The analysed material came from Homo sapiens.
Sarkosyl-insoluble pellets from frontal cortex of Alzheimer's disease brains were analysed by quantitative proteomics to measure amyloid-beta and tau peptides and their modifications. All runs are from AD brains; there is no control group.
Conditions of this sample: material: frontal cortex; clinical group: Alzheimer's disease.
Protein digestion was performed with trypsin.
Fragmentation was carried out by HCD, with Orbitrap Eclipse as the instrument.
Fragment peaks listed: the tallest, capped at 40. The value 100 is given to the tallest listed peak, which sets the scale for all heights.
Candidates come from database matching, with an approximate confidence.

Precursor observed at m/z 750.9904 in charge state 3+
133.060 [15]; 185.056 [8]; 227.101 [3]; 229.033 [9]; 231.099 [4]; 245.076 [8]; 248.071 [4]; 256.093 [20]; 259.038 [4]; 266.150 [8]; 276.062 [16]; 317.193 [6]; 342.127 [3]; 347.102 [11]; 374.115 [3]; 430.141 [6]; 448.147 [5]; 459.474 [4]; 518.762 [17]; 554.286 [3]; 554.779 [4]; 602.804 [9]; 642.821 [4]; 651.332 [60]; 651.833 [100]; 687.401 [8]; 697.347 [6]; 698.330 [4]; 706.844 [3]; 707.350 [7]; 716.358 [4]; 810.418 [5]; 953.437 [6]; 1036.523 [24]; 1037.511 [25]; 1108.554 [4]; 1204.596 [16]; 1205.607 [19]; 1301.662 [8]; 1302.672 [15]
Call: DC(+57.02)ATEEDEPPAPELHQDAAR - 0.99
Theoretical neutral mass: 2249.9495 Da
Share of listed intensity explained: 52%
Backbone bonds with an ion: 10 of 19
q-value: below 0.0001
Organism: Homo sapiens
Precursor neutral mass: 2249.949 Da
Order not fixed by the main ion series: D1-C2, E5-E8, P12-E13, H15-D17, A18-R20
Assignments: 227.10 (internal-EP), 231.10 (internal-TE), 245.08 (internal-ED), 248.07 (a2), 266.15 (internal-PPA), 276.06 (b2), 317.19 (y3), 342.13 (internal-DEP), 347.10 (b3), 430.14 (b4-H2O), 448.15 (b4), 518.76 (y9++), 554.29 (y10++), 602.80 (y11++), 642.82 (y12-NH3++), 651.33 (y12++), 697.35 (y6), 706.84 (y13-H2O++), 707.35 (y13-NH3++), 810.42 (y7), 1036.52 (y9), 1204.60 (y11), 1205.61 (y11 isotope), 1301.66 (y12)